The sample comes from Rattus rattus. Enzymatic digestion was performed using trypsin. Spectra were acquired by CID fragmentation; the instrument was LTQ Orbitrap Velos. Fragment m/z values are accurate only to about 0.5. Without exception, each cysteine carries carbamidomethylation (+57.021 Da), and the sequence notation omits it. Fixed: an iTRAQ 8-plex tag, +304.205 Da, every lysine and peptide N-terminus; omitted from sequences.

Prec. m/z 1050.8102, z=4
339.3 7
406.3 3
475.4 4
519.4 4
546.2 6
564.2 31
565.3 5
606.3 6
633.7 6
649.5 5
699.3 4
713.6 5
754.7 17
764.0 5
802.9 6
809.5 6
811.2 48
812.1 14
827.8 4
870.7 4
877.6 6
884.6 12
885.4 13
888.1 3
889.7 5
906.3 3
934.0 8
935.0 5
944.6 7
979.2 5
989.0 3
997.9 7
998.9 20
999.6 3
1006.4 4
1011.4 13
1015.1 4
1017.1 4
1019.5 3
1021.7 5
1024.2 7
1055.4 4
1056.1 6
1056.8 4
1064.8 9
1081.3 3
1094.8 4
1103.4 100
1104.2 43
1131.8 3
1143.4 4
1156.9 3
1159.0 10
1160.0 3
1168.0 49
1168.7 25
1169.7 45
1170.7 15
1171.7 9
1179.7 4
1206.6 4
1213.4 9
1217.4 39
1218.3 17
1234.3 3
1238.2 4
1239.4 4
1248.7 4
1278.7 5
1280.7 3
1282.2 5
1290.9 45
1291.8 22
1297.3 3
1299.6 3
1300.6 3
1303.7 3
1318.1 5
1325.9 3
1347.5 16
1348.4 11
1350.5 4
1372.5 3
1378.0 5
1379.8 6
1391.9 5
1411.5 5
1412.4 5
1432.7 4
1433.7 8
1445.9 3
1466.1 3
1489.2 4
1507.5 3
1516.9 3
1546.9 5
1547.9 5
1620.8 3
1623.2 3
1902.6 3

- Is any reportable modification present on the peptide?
  No, none.

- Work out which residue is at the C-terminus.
  Arginine (R).

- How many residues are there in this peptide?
  The peptide is 33 residues long.

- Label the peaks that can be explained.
  519.4: y4 | 1064.8: y6 +KI | 1179.7: y7 +D | 1278.7: y8 +V | 1391.9: y9 +I | 1103.4: y17 2+ | 1168.0: y18 2+ +E | 1217.4: y19 2+ +V | 1290.9: y20 2+ +F | 1347.5: y21 2+ +L | 1411.5: y22 2+ +Q | 1011.4: y24 3+ +PL | 1213.4: y30 3+ | 564.2: b3 +TSA | 1169.7: b9 | 1379.8: b11 +PL | 754.7: b12 2+ +Q | 1620.8: b13 +L | 811.2: b13 2+ | 998.9: b16 2+ +FVE | 1445.9: y10-NH3 | 1159.0: y18-H2O 2+ | 475.4: b2-H2O | 1248.7: b10-H2O | 884.6: a7 or b14 2+ | 565.3: b3 13C | 1170.7: b9 13C

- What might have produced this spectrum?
  TSAPPPGEQPLQLFVENPSEEDAAIVDKILACR
Probability correct: 99%

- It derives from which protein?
  Chromodomain helicase DNA binding protein 9 (Chd9, A0A0G2JXQ2, Rattus norvegicus), residues 666 to 698.

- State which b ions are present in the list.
  b3, b9, b11, b12, b13 and b16.